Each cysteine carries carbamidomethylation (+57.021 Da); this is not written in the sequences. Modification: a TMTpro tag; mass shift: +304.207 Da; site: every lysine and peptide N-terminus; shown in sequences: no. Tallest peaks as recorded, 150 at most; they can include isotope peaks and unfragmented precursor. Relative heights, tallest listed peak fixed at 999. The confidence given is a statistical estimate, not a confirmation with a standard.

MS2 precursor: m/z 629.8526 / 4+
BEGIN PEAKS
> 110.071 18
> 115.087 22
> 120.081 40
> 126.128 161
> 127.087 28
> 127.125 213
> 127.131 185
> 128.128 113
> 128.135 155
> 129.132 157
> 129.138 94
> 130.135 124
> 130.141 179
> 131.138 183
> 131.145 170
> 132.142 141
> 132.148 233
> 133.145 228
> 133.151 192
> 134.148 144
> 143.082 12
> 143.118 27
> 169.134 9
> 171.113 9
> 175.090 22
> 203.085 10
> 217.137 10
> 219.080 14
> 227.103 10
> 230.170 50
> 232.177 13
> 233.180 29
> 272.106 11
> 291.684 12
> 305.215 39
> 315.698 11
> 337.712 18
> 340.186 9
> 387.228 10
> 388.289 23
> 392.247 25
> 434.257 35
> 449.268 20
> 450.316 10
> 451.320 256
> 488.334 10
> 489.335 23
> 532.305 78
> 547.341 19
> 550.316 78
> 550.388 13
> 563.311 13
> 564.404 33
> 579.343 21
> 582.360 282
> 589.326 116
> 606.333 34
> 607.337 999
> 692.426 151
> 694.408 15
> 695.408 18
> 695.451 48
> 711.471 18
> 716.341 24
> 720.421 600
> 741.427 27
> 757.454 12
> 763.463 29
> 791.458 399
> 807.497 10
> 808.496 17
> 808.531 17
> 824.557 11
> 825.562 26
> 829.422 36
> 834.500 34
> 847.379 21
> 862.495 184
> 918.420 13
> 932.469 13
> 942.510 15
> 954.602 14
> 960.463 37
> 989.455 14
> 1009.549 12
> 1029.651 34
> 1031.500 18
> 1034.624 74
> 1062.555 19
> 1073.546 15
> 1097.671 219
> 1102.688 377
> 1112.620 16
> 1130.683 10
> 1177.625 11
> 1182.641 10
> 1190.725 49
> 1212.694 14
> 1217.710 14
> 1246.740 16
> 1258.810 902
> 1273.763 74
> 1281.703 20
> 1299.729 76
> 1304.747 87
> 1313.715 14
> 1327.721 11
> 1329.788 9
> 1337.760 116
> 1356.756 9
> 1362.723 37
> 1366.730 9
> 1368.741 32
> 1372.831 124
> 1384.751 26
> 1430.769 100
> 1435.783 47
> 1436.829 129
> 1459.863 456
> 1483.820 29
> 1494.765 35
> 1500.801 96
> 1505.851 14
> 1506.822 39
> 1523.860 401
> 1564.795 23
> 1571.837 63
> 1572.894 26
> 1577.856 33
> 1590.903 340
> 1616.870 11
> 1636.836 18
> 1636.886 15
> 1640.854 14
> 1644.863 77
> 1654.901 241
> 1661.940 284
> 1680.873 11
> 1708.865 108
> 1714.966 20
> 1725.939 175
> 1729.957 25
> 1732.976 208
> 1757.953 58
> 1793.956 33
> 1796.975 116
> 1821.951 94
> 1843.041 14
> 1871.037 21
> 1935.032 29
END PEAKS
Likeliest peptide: SGTGIAAMSVM(ox)RPELIMK (0.98)
Modified residues: oxidation on M11
Monoisotopic mass: 2515.3822 Da
Share of listed intensity explained: 74%
Backbone bonds with an ion: 16 of 17
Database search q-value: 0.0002
Matched peaks:
* 115.087 = internal-AA-CO
* 126.128 = reporter ion
* 127.125 = reporter ion
* 127.131 = reporter ion
* 128.128 = reporter ion
* 128.135 = reporter ion
* 129.132 = reporter ion
* 129.138 = reporter ion
* 130.135 = reporter ion
* 130.141 = reporter ion
* 131.138 = reporter ion
* 131.145 = reporter ion
* 132.142 = reporter ion
* 132.148 = reporter ion
* 133.145 = reporter ion
* 133.151 = reporter ion
* 134.148 = reporter ion
* 143.082 = internal-AA
* 143.118 = internal-GI-CO
* 171.113 = internal-GI
* 175.090 = internal-AM-CO
* 203.085 = internal-AM
* 219.080 = internal-MS
* 227.103 = internal-PE
* 291.684 = y2++
* 305.215 = whole tag
* 340.186 = internal-PEL
* 392.247 = b1
* 449.268 = b2
* 451.320 = y1
* 532.305 = b3-H2O
* 550.316 = b3
* 579.343 = a4
* 582.360 = y2
* 589.326 = b4-H2O
* 607.337 = b4
* 692.426 = a5
* 695.451 = y3
* 720.421 = b5
* 763.463 = a6
* 791.458 = b6
* 808.531 = y4
* 834.500 = a7
* 862.495 = b7
* 1034.624 = y6
* 1062.555 = b9-H2O
* 1190.725 = y7
* 1273.763 = y8-CH4SO
* 1337.760 = y8
* 1372.831 = y9-CH4SO
* 1436.829 = y9
* 1459.863 = y10-CH4SO
* 1505.851 = y10-H2O
* 1506.822 = y10-NH3
* 1523.860 = y10
* 1590.903 = y11-CH4SO
* 1636.886 = y11-H2O
* 1644.863 = b14-CH4SO
* 1654.901 = y11
* 1661.940 = y12-CH4SO
* 1680.873 = a14
* 1708.865 = b14
* 1725.939 = y12
* 1732.976 = y13-CH4SO
* 1757.953 = b15-CH4SO
* 1793.956 = a15
* 1796.975 = y13
* 1821.951 = b15
* 1871.037 = b16-CH4SO
* 1935.032 = b16

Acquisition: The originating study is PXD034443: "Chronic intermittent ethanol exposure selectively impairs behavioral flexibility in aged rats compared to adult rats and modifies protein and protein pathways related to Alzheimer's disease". The sample is from Rattus norvegicus. Conditions of this sample: material: hippocampus; time: young adult (8 weeks old at start); tmt mix: ethanol gavage and water gavage rats; fraction: 12. The peptides come from proteins digested with trypsin. Acquired on Q Exactive HF.